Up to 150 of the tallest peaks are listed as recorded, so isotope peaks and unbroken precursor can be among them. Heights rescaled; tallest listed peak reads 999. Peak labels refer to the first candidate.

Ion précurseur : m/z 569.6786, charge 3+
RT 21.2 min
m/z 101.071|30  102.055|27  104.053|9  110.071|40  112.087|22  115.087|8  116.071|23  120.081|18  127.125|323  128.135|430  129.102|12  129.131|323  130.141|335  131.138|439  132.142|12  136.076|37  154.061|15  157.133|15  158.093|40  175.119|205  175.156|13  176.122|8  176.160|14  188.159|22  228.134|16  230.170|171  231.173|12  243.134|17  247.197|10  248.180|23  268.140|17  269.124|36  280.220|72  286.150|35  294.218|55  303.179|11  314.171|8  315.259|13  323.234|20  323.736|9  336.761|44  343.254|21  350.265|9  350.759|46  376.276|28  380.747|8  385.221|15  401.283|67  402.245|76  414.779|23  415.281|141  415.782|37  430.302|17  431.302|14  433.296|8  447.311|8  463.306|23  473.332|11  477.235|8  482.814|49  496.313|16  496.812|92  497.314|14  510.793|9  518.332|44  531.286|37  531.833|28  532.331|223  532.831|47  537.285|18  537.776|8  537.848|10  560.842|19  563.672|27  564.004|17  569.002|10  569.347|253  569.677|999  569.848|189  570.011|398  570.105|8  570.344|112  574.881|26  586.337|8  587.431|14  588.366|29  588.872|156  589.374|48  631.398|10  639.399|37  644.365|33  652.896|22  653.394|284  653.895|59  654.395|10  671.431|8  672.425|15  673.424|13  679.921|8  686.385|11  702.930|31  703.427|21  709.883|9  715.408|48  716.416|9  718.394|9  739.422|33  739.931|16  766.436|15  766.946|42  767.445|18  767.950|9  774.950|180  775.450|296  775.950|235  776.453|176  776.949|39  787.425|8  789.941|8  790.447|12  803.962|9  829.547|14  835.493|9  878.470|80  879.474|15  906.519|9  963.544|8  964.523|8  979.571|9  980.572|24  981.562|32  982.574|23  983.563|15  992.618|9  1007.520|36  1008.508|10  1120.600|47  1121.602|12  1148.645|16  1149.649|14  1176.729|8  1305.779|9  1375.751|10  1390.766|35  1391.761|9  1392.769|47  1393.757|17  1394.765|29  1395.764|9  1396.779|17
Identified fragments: Imm-Q at 101.07 | Imm-E at 102.06 | Imm-R-NH3 at 112.09 | reporter at 127.13 | reporter at 128.14 | reporter at 129.13 | reporter at 130.14 | reporter at 131.14 | reporter iso1 at 132.14 | Imm-Y at 136.08 | y1-NH3 at 158.09 | y1 at 175.12 | y1 iso1 at 176.12 | internal VQ at 228.13 | intact tag at 230.17 | intact tag iso1 at 231.17 | internal LE at 243.13 | y2-NH3 at 286.15 | b1++ at 294.22 | y2 at 303.18 | internal ALE at 314.17 | b2++ at 350.76 | y3-NH3 at 385.22 | y3 at 402.25 | b3++ at 415.28 | b3++ iso1 at 415.78 | internal LEYA at 477.24 | b4++ at 496.81 | b4++ iso1 at 497.31 | y4 at 531.29 | b5++ at 532.33 | b5++ iso1 at 532.83 | precursor-H2O+++ at 563.67 | precursor-H2O+++ iso1 at 564.00 | precursor+++ at 569.68 | precursor+++ iso1 at 570.01 | precursor+++ iso2 at 570.34 | b1 at 587.43 | b6++ at 588.87 | b6++ iso1 at 589.37 | y5 at 644.37 | b7++ at 653.39 | b7++ iso1 at 653.90 | b7++ iso2 at 654.40 | b8++ at 702.93 | b8++ iso1 at 703.43 | y6 at 715.41 | y6 iso1 at 716.42 | b3 at 829.55 | y7 at 878.47 | y7 iso1 at 879.47 | b4 at 992.62 | y8 at 1007.52 | y9 at 1120.60 | y9 iso1 at 1121.60 | b6 at 1176.73 | b7 at 1305.78
Rank 1: (tmt)-K(tmt)LEYALEVQR
How sure: 99%
Monoisotopic mass: 1706.0133 Da
Precursor mass error: +0.4 ppm
Share of listed intensity explained: 66%
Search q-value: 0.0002
Protein: Centromere protein U (CENPU, Q2Z1W2)
Taxon: Gallus gallus
Stretches of unproven order: none

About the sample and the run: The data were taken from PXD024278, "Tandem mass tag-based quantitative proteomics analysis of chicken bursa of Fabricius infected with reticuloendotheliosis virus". The sample under study is from Gallus gallus. The sample: strain: specific-pathogen-free chicken; material: bursa of Fabricius; fraction: 5. Proteolysis was carried out with trypsin. Recorded with HCD fragmentation (instrument: Q Exactive Plus).